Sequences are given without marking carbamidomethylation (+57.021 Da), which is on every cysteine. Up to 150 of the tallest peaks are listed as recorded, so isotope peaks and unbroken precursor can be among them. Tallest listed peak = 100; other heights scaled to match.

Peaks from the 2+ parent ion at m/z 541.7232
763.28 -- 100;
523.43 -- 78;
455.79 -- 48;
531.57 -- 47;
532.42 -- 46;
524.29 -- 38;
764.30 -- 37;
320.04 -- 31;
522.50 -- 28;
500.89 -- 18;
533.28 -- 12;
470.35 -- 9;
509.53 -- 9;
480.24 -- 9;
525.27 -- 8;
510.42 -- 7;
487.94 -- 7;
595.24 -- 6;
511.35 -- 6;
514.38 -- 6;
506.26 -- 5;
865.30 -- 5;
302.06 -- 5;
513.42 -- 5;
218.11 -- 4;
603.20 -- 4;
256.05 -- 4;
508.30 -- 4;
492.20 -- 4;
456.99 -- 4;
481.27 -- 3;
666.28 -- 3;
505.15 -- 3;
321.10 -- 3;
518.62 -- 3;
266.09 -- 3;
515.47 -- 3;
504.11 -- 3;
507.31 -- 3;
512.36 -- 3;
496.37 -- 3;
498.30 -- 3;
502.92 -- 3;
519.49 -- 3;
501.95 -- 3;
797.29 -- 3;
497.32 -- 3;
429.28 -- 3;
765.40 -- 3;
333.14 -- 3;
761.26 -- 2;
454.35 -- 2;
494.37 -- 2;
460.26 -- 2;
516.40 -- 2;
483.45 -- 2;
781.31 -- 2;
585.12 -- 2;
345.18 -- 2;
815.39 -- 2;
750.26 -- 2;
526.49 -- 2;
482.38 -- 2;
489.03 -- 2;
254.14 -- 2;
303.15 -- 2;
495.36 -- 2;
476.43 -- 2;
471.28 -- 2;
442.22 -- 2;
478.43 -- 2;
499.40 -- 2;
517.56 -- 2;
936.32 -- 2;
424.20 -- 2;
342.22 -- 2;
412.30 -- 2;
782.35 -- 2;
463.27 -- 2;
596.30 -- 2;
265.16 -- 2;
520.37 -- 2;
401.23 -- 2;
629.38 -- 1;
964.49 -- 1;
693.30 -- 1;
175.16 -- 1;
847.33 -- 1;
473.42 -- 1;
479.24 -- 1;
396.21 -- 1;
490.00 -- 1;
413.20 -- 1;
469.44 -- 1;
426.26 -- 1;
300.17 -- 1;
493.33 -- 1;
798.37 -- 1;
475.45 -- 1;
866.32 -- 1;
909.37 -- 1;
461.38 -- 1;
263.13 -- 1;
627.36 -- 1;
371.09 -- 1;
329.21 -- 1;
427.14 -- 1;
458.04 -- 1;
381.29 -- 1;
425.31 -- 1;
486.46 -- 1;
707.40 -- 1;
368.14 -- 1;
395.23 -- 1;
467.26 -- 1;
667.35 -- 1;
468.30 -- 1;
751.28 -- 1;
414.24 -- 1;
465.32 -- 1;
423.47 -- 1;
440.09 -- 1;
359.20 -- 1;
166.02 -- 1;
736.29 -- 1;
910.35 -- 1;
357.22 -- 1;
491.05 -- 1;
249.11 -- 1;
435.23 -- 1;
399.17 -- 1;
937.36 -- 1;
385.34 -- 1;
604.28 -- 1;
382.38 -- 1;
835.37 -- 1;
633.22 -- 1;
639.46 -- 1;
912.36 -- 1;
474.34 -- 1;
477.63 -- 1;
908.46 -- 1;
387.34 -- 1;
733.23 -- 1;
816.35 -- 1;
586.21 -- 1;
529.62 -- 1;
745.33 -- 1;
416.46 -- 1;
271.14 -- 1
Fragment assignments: y2 at 218.11; y3 at 333.14; y4 at 480.24; y5 at 595.24; y6 at 666.28; y7 at 763.28; y8(2+) at 455.79; b3 at 320.04; b6 at 603.20; b7 at 750.26; b8 at 865.30; b3-H2O at 302.06; b6-H2O at 585.12; y4 13C at 481.27; b6-H2O 13C at 586.21; y5 13C at 596.30; b6 13C at 604.28; y6 13C at 667.35; b7 13C at 751.28; y7 13C at 764.30; b8 13C at 866.32
First choice: GDM(+15.99)PADFDAK (confidence 99%)
Modifications: oxidation on M3 | Monoisotopic mass: 1081.4386 Da | Mass error: -6.3 ppm | Intensity explained: 34% | Measured neutral mass: 1081.432 Da

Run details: Enzyme: trypsin. The mass spectrometer used for acquisition was LTQ Orbitrap Velos. MS2 resolution: low (0.5 m/z tolerance).